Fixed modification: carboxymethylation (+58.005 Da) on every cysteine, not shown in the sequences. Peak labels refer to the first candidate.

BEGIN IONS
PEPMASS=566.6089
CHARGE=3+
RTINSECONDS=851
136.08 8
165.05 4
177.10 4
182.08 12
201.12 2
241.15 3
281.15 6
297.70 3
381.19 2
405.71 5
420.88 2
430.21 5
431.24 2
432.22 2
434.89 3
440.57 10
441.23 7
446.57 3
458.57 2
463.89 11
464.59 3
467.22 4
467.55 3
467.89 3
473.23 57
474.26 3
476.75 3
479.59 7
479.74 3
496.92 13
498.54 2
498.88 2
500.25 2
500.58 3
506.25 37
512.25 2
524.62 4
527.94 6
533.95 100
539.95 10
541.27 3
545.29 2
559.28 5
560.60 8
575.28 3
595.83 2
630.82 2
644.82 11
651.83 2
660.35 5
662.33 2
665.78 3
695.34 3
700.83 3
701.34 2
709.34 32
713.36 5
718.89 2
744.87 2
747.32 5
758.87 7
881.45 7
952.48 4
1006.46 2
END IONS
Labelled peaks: {"182.08": "y1 +Y", "281.15": "y2 +V", "1006.46": "y8", "644.82": "b10^2", "709.34": "b11^2 +E", "758.87": "b12^2 +V", "241.15": "b4-98^2", "297.70": "b5-98^2", "381.19": "b6-18^2", "595.83": "b10-98^2", "660.35": "b11-98^2", "700.83": "b11-17^2", "533.95": "parent-98^3", "560.60": "parent-18^3", "201.12": "internal-LS", "136.08": "immonium Y"}
Candidates, best first:
- RVRS(ph)LSERSHEVY: fairly confident, 85%
- anything else: doubtful, 15%
Modified residues: phosphorylation on S4
Chemical formula: C68H113N24O25P
Precursor error: +0.1 ppm
Share of listed intensity explained: 43%
Precursor neutral mass: 1696.805 Da
Order not shown by the fragments: R1-L5, S6-H10

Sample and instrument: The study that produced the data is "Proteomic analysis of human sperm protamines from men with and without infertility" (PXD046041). Sample organism: Homo sapiens. The study assesses protamine isoforms and post-translational modifications in human sperm to find how they differ in infertile men with reduced sperm motility or low sperm count. Sperm from fertile normozoospermic men, infertile asthenozoospermic men and infertile oligoasthenoteratozoospermic men were analysed by top-down and bottom-up LC-MS. These bottom-up runs digest gel-isolated protamine bands with trypsin, chymotrypsin or elastase. Hypotonic sperm lysis, reduction/alkylation, HCl acid extraction and TCA precipitation of protamines; SDS-PAGE protamine 1/2 bands digested with trypsin, chymotrypsin or elastase; nanoLC C18 30 min gradient, Orbitrap Fusion Lumos data-dependent MS/MS. The sample: material: sperm; extract: acid-extracted protamines, gel bands of protamine 1 and 2. Protein digestion was performed with chymotrypsin. Spectra were acquired on Orbitrap Fusion Lumos.